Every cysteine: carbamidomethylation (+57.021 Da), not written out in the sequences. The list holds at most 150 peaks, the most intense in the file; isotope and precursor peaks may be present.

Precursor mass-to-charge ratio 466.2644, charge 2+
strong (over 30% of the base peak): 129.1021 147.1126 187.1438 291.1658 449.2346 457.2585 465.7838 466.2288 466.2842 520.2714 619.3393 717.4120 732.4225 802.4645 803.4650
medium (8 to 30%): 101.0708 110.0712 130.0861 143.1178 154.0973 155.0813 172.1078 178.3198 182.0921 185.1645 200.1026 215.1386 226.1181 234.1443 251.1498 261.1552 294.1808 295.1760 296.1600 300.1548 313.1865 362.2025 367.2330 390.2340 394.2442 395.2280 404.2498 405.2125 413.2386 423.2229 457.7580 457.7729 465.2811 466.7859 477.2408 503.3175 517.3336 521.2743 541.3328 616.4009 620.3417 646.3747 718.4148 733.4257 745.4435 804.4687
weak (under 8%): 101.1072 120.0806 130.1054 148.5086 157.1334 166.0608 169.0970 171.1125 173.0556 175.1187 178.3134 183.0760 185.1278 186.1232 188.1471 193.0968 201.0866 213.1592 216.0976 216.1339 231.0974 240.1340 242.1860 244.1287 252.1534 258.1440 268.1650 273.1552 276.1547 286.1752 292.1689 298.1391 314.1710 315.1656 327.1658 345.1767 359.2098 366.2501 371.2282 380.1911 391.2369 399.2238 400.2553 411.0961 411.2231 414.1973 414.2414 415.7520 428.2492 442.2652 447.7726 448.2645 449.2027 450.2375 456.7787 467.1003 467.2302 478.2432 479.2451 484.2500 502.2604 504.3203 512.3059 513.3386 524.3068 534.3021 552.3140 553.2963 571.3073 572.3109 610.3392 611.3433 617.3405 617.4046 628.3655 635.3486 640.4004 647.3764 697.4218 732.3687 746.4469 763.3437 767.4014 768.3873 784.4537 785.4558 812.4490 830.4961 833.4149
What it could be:
- QALVASTNK (very strong, 99%)
PTMs: none
Formula: C39H70N12O14
Error: +0.9 ppm
Bond coverage: 7 of 8
Neutral mass: 930.514 Da
Order not fixed by the main ion series: Q1-A2
Ion assignments: 129.1021 [y1-H2O], 520.2714 [y5], 457.2585 [precursor-H2O^2], 619.3393 [y6], 147.1126 [y1], 732.4225 [y7], 449.2346 [y4], 182.0921 [b2-H2O], 261.1552 [y2], 130.0861 [y1-NH3], 200.1026 [b2], 172.1078 [a2], 296.1600 [b3-NH3], 362.2025 [y3], 313.1865 [b3], 295.1760 [b3-H2O], 394.2442 [b4-H2O], 521.2743 [y5 iso1], 457.7580 [precursor-H2O^2 iso1], 733.4257 [y7 iso1], 620.3417 [y6 iso1], 395.2280 [b4-NH3], 101.0708 [a1], 244.1287 [y2-NH3], 768.3873 [b8-NH3], 502.2604 [y5-H2O], 552.3140 [b6-H2O], 101.1072 [imm(K)], 345.1767 [y3-NH3], 183.0760 [b2-NH3], 258.1440 [internal VAS], 130.1054 [y1-H2O iso1], 371.2282 [internal LVAS], 450.2375 [y4 iso1], 240.1340 [internal VAS-H2O], 553.2963 [b6-NH3], 767.4014 [b8-H2O]
Likely co-fragmented peptide: KGEILVGSK/2 at m/z 465.79, with 186.1232 [b2], 234.1443 [y2], 291.1658 [y3], 315.1656 [b3], 390.2340 [y4], 428.2492 [b4], 503.3175 [y5], 541.3328 [b5], 616.4009 [y6], 640.4004 [b6], 697.4218 [b7], 745.4435 [y7], 784.4537 [b8], 802.4645 [y8]

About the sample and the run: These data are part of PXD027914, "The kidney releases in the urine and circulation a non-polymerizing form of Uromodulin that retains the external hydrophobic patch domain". Experimental condition: organism: Homo sapiens; method: Orbitrap Fusion Lumos, trypsin digest, EThcD. Protease: trypsin. The fragmentation method was HCD.